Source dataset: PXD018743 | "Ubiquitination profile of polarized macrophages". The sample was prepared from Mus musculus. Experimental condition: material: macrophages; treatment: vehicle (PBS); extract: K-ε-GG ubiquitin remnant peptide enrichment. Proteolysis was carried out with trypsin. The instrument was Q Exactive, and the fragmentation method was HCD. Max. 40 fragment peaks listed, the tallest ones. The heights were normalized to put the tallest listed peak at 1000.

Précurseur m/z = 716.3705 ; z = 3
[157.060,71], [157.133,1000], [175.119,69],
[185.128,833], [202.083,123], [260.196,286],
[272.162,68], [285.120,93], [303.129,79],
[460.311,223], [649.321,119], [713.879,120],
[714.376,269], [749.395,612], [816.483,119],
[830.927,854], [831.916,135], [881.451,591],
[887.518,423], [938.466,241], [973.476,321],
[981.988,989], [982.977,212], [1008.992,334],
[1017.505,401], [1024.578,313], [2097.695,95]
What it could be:
#1 IASNTYAC[Carbamidomethyl]K[GG]HAEVQSILK - high, 99%
Modifications: carbamidomethylation on C8 and a diglycine remnant of ubiquitin on K9
Protein match: Serine/threonine-protein kinase Sgk1 (Sgk1, Q9WVC6)
Order not shown by the fragments: C8-K9, E12-Q14, S15-I16, L17-K18
Peak labels:
157.133 → a2
981.988 → y16(2+)
830.927 → y13(2+)
185.128 → b2
749.395 → y12(2+)
881.451 → y14(2+)
887.518 → y8
1017.505 → y17(2+)
1008.992 → y17-NH3(2+)
973.476 → y16-NH3(2+)
1024.578 → y9
260.196 → y2
938.466 → y15(2+)
460.311 → y4
202.083 → internal SN
713.879 → y11(2+)
816.483 → y7
285.120 → internal SNT-H2O
303.129 → internal SNT
272.162 → b3